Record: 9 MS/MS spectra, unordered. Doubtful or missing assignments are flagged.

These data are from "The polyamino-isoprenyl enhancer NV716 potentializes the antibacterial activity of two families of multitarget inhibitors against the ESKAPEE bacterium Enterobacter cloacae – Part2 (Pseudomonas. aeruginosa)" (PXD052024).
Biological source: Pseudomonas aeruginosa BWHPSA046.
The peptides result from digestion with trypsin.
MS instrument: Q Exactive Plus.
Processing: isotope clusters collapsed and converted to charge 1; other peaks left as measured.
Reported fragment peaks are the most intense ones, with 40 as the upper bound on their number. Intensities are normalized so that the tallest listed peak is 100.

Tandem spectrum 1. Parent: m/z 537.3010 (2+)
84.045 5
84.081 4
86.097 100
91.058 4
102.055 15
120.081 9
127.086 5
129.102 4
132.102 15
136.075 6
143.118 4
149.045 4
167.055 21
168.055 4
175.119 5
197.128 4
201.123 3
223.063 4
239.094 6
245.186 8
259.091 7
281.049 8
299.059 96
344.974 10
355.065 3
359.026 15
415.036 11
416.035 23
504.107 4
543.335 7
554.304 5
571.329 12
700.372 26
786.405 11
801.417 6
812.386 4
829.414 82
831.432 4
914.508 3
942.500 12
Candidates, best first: no peptide assigned

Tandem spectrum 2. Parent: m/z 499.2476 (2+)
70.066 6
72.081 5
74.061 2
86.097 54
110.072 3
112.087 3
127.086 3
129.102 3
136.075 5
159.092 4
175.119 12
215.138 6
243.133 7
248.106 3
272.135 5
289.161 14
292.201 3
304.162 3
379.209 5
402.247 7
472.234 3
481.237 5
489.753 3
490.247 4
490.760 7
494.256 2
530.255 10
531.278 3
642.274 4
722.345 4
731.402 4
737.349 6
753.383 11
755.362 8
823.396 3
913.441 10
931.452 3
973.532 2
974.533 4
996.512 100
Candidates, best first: none found

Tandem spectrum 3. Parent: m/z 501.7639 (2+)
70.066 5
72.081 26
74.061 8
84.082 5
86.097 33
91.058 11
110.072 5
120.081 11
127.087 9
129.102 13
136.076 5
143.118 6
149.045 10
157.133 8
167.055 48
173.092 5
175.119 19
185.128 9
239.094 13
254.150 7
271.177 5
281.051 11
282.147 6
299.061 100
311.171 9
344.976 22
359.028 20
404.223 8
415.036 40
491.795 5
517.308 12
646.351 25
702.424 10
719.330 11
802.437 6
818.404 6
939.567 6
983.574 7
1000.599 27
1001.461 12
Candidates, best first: {"EAGVELSAAR": 0.90}
Peaks accounted for:
| m/z | ion |
|---|---|
| 86.10 | immonium L/I |
| 72.08 | immonium V |
| 646.35 | y6 |
| 175.12 | y1 |
| 517.31 | y5 |
| 404.22 | y4 |
| 802.44 | y8 |
| 173.09 | a2 |

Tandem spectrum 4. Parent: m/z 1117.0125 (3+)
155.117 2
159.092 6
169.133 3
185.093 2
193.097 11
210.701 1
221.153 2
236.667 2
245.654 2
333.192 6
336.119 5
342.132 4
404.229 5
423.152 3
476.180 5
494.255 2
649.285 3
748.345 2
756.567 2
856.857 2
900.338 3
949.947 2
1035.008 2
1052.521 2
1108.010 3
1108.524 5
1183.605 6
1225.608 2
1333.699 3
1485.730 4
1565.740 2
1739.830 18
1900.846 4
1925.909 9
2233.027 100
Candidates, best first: no reliable match

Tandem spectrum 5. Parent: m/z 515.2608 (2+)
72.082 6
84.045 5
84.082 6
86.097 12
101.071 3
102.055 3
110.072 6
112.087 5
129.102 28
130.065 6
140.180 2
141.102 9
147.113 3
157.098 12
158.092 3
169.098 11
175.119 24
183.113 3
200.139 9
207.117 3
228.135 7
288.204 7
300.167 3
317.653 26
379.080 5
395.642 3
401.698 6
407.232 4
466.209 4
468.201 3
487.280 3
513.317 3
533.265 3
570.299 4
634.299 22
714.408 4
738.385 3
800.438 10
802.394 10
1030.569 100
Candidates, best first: {"GVAPAPAGM(ox)SR": 0.65, "anything else": 0.35}
Peaks accounted for:
| m/z | ion |
|---|---|
| 129.10 | a2 |
| 317.65 | y6++ |
| 175.12 | y1 |
| 634.30 | y6 |
| 157.10 | b2 |
| 169.10 | internal AP |
| 802.39 | y8 |
| 141.10 | internal AP-CO |
| 200.14 | a3 |
| 228.14 | b3 |
| 72.08 | immonium V |
| 401.70 | y8++ |
| 112.09 | immonium R-NH3 |
| 570.30 | y6-CH4SO |
| 466.21 | y4 |
| 158.09 | y1-NH3 |

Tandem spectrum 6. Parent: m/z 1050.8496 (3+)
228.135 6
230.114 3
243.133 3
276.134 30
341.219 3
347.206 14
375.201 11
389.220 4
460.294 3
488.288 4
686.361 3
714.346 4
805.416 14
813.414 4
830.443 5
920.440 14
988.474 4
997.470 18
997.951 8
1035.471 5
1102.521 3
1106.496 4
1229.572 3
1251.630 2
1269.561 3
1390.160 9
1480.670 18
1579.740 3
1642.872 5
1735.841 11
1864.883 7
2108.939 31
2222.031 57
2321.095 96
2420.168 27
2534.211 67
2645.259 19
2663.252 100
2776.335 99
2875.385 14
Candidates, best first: {"FGAVLENVVLDEERVPNYADDSLTQNSR": 0.99}
Peaks accounted for:
| m/z | ion |
|---|---|
| 2663.25 | y23 |
| 2776.34 | y24 |
| 2321.10 | y20 |
| 2534.21 | y22 |
| 2222.03 | y19 |
| 2108.94 | y18 |
| 276.13 | b3 |
| 2420.17 | y21 |
| 2645.26 | y23-H2O |
| 1480.67 | y13 |
| 997.47 | y17++ |
| 2875.39 | y25 |
| 805.42 | y7 |
| 920.44 | y8 |
| 347.21 | a4 |
| 375.20 | b4 |
| 1735.84 | y15 |
| 1864.88 | y16 |
| 228.14 | internal GAV |
| 830.44 | b8 |
| 1035.47 | y9 |
| 714.35 | b7-NH3 |
| 988.47 | y17-H2O++ |
| 813.41 | b8-NH3 |
| 1106.50 | y10 |
| 488.29 | b5 |
| 230.11 | internal TQ |
| 243.13 | internal LE |
| 460.29 | a5 |
| 341.22 | internal GAVL |
| 1269.56 | y11 |
| 1579.74 | y14 |
| 1102.52 | y19-H2O++ |

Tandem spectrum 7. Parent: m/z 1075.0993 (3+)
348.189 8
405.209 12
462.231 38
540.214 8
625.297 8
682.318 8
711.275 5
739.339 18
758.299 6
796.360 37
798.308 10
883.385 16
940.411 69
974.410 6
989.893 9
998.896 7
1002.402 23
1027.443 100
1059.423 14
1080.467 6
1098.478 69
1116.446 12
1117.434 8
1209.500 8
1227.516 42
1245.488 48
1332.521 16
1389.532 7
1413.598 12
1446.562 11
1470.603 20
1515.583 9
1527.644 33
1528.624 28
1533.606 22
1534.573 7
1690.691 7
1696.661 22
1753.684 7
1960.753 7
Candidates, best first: {"GGSGGSHGGGSGFGGESGGSYGGGEEASGSGGGYGGGSGK": 0.99}
Peaks accounted for:
| m/z | ion |
|---|---|
| 1027.44 | y13 |
| 1098.48 | y14 |
| 940.41 | y12 |
| 1245.49 | b16 |
| 1227.52 | y15 |
| 462.23 | y6 |
| 796.36 | y10 |
| 1527.64 | y19 |
| 1002.40 | b13 |
| 1533.61 | b20 |
| 1696.66 | b21 |
| 1470.60 | y18 |
| 739.34 | y9 |
| 883.39 | y11 |
| 1332.52 | b17 |
| 1059.42 | b14 |
| 1413.60 | y17 |
| 1116.45 | b15 |
| 405.21 | y5 |
| 1446.56 | b19 |
| 798.31 | b11 |
| 989.89 | y24++ |
| 1515.58 | b20-H2O |
| 625.30 | y7 |
| 682.32 | y8 |
| 348.19 | y4 |
| 540.21 | b7 |
| 1209.50 | y15-H2O |
| 1753.68 | b22 |
| 1690.69 | y20 |
| 1389.53 | b18 |
| 998.90 | b25++ |
| 1080.47 | y14-H2O |
| 974.41 | a13 |
| 758.30 | b20-H2O++ |
| 711.28 | b10 |

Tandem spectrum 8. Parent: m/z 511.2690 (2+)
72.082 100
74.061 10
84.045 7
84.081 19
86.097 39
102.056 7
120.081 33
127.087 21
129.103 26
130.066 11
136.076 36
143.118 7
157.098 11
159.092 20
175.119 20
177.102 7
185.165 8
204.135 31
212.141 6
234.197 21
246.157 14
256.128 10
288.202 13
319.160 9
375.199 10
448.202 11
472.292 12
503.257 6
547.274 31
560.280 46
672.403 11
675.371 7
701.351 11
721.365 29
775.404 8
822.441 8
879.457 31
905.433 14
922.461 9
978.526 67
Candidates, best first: {"VFGVSLDER": 0.50, "anything else": 0.50}
Peaks accounted for:
| m/z | ion |
|---|---|
| 72.08 | immonium V |
| 86.10 | immonium L/I |
| 120.08 | immonium F |
| 175.12 | y1 |
| 905.43 | y8-NH3 |
| 701.35 | y6-NH3 |
| 922.46 | y8 |
| 775.40 | y7 |
| 84.05 | immonium E-H2O |
| 102.06 | immonium E |

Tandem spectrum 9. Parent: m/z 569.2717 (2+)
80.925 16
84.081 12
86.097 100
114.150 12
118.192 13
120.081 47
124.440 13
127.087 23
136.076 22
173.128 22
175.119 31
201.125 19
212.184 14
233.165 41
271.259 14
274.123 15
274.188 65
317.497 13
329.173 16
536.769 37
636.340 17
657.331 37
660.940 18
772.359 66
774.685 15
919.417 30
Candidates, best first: none found